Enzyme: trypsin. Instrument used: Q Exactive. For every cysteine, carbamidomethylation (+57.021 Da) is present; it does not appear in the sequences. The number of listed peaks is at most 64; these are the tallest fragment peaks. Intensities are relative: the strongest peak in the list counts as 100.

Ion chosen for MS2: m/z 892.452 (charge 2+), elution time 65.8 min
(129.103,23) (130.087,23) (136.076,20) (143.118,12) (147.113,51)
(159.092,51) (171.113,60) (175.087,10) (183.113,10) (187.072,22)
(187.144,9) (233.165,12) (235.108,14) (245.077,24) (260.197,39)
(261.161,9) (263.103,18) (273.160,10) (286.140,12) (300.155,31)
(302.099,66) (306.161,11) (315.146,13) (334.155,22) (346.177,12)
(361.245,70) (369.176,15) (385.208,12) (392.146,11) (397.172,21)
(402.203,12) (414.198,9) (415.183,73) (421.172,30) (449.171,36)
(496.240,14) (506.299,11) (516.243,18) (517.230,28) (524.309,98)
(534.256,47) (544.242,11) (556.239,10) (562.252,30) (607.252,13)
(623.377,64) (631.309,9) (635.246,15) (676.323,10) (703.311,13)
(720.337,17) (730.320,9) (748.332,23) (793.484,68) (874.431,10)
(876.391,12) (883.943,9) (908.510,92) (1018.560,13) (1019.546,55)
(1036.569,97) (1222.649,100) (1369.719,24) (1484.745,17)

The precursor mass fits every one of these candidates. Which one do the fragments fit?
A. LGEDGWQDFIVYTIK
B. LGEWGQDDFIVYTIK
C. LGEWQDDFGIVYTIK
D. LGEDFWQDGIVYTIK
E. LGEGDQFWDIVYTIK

It's D: LGEDFWQDGIVYTIK. Matching the b and y ions to the spectrum gives 10 for A, 8 for B, 9 for C, 17 for D and 8 for E.

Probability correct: 99%
Fragment ions:
- y1+, 147.11
- y2+, 260.20
- y3+, 361.25
- y4+, 524.31
- y5+, 623.38
- y7+, 793.48
- y8+, 908.51
- y9+, 1036.57
- y10+, 1222.65
- y11+, 1369.72
- y12+, 1484.75
- b2+, 171.11
- b3+, 300.16
- b4+, 415.18
- b5+, 562.25
- b6+, 748.33
- b7+, 876.39
- y1-H2O+, 129.10
- y1-NH3+, 130.09
- y4-H2O+, 506.30
- y9-H2O+, 1018.56
- y9-NH3+, 1019.55
- b4-H2O+, 397.17
- b5-H2O+, 544.24
- b6-H2O+, 730.32
- a2+, 143.12
- a5+, 534.26
- a6+, 720.34
- precursor-NH3++, 883.94
- int. GE, 187.07
- int. DF-CO, 235.11
- int. ED, 245.08
- int. DF, 263.10
- int. DGI, 286.14
- int. GED, 302.10
- int. FW-CO, 306.16
- int. WQ, 315.15
- int. FW, 334.16
- int. DGIV, 385.21
- int. EDF, 392.15
- int. QDGI, 414.20
- int. GEDF, 449.17
- imm Y, 136.08
- imm W, 159.09